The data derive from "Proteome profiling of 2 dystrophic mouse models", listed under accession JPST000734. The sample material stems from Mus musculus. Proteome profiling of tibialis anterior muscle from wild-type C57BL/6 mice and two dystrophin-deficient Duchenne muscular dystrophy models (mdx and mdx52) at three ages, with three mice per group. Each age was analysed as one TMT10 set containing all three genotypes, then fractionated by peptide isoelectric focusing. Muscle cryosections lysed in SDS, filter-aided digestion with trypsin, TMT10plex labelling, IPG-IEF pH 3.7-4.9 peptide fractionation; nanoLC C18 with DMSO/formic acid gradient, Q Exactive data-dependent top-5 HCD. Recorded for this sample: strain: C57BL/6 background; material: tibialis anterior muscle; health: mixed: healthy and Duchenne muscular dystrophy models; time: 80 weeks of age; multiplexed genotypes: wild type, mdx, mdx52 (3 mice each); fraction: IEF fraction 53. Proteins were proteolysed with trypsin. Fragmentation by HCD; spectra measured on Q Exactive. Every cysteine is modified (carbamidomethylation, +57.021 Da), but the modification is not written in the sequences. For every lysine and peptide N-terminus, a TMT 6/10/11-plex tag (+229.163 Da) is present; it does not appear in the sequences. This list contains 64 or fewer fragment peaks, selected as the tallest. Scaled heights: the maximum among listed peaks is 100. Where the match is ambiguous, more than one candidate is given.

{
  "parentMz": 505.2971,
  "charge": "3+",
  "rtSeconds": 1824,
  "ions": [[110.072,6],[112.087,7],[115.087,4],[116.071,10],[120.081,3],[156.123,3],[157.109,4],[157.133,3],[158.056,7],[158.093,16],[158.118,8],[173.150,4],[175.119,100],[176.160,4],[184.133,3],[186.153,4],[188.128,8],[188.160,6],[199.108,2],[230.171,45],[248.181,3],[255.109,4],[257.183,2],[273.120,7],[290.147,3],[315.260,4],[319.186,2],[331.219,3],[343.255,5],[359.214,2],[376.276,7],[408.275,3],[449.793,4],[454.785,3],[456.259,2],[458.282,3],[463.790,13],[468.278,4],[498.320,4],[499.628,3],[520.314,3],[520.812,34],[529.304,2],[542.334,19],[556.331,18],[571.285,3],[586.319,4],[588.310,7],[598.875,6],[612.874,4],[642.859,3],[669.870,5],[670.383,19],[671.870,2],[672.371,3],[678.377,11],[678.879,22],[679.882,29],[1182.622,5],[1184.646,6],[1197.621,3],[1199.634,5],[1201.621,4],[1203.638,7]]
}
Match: LDKE[Dehydrated]NAIDR
Conf.: possible
Next best: LDKE[Dehydrated]NALDR (possible)
Measured neutral mass: 1512.869 Da
Peak identities (top candidate): {"Imm-R-17": 112.087, "y_1-18": 157.109, "y_1-17": 158.093, "y_1": 175.119, "tag ion": 230.171, "y_2-17": 273.120, "y_2": 290.147, "a_1": 315.260, "b_1": 343.255, "b_3^2+": 408.275, "b_4-18^2+": 454.785, "y_4-18": 456.259, "b_2": 458.282, "b_4^2+": 463.790, "b_5^2+": 520.812, "b_6^2+": 556.331, "y_5-17": 571.285, "y_8^2+": 586.319, "y_5": 588.310, "b_7^2+": 612.874, "b_8^2+": 670.383}